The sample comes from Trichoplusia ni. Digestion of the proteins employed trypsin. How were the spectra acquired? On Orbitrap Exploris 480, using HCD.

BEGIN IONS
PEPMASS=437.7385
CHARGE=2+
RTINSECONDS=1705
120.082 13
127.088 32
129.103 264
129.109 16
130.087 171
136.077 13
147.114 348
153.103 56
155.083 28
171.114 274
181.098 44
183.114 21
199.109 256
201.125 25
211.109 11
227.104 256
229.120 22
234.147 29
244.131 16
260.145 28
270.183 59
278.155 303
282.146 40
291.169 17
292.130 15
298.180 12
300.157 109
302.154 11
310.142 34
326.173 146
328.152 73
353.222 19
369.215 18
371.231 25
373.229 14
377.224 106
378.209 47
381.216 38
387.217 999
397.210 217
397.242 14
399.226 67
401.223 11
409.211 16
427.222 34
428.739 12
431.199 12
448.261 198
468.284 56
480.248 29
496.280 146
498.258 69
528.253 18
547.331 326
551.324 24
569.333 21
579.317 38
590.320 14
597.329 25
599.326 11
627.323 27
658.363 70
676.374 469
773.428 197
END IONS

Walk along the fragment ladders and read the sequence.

The precursor has m/z 437.7385 and charge 2+, which gives a neutral mass of 873.462 Da.

Here is the y series, read from the C-terminus and starting from water plus a proton (19.018):
y1 147.114: +128.096 = K
y2 278.155: +131.041 = M
y3 377.224: +99.069 = V
y4 448.261: +71.037 = A
y5 547.331: +99.070 = V
y6 676.374: +129.043 = E
y7 773.428: +97.054 = P
Step from the last y ion to MH+: 101.04 = T

With a proton (1.007) as the starting point, the b ladder from the N-terminus reads:
b2 199.109: +198.102 = a gap that could be P + T
b3 328.152: +129.043 = E
b4 427.222: +99.070 = V
b5 498.258: +71.036 = A
b6 597.329: +99.071 = V
From the last b ion to the whole peptide (MH+, less water): 259.13 = a gap that could be K + M

This spectrum was matched to TPEVAVMK, which has a computed mass of 873.463 Da.

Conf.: 99%
Peaks accounted for:
129.103  y1-H2O
130.087  y1-NH3
147.114  y1
171.114  a2
181.098  b2-H2O
199.109  b2
201.125  int. EV-CO
211.109  int. EV-H2O
227.104  int. PE
229.120  int. EV
260.145  y2-H2O
270.183  int. VAV
278.155  y2
300.157  a3
302.154  int. AVM
310.142  b3-H2O
326.173  int. PEV
328.152  b3
377.224  y3
378.209  y7-H2O 2+
387.217  y7 2+
397.210  int. PEVA
399.226  a4
401.223  int. VAVM
409.211  b4-H2O
427.222  b4
428.739  p-H2O 2+
448.261  y4
480.248  b5-H2O
496.280  int. PEVAV
498.258  b5
547.331  y5
569.333  a6
579.317  b6-H2O
597.329  b6
627.323  int. PEVAVM
658.363  y6-H2O
676.374  y6
773.428  y7